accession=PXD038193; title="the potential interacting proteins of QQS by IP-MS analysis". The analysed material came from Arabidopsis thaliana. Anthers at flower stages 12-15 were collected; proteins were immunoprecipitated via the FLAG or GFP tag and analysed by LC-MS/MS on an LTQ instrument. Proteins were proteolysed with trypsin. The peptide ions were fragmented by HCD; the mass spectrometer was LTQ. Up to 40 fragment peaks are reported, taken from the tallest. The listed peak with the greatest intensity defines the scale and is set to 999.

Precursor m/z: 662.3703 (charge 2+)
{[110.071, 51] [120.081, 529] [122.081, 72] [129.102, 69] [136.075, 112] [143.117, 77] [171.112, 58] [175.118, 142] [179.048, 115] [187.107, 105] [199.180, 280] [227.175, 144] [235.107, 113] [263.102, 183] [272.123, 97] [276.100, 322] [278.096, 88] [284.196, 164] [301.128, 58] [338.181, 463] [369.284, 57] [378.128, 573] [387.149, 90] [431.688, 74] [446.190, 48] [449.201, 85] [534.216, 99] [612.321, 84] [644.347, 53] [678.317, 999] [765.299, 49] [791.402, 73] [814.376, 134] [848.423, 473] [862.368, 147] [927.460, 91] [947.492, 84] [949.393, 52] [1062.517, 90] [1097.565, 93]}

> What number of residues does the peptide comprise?
Residue count: 13.

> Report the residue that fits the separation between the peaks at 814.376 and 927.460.
Difference 113.084, in line with leucine or isoleucine (L/I) (residue mass 113.084).

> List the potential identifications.
LIGLLSDGGVHSR
Confidence in the match: high
Other candidates: none in contention

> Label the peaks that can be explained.
199.180 -> a2, 284.196 -> b3, 227.175 -> b2, 175.118 -> y1, 814.376 -> y8, 1097.565 -> y11, 927.460 -> y9, 612.321 -> y6, 110.071 -> immonium H

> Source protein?
Probable 2,3-bisphosphoglycerate-independent phosphoglycerate mutase 2 (PGM2, Q9M9K1), residues 131 to 143; it is shared, with other genes numbering 1.